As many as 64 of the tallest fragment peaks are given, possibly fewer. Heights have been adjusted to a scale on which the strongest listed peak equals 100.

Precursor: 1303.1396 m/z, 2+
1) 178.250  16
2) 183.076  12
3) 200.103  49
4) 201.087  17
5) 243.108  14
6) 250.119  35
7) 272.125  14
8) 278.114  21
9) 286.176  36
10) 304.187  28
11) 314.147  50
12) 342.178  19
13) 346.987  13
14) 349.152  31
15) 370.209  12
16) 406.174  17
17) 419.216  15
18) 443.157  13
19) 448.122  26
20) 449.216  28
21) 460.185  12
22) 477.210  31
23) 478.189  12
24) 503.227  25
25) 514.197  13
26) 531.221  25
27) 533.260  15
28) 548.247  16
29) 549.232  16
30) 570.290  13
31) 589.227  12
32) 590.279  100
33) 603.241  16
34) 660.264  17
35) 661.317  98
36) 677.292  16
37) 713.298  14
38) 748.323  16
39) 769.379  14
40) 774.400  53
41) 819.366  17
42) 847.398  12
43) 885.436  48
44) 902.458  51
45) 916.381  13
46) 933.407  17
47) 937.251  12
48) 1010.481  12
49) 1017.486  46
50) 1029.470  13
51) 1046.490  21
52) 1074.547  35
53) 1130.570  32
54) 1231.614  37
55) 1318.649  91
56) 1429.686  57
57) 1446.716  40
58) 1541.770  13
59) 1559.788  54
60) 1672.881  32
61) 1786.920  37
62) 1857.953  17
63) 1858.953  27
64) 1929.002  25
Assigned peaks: none
Assignment: not identified

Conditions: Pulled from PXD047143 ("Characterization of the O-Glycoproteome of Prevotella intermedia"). Organism(s): Prevotella intermedia ATCC 25611 = DSM 20706. Protein digestion was performed with trypsin. What were the spectra measured on? Orbitrap Fusion Lumos.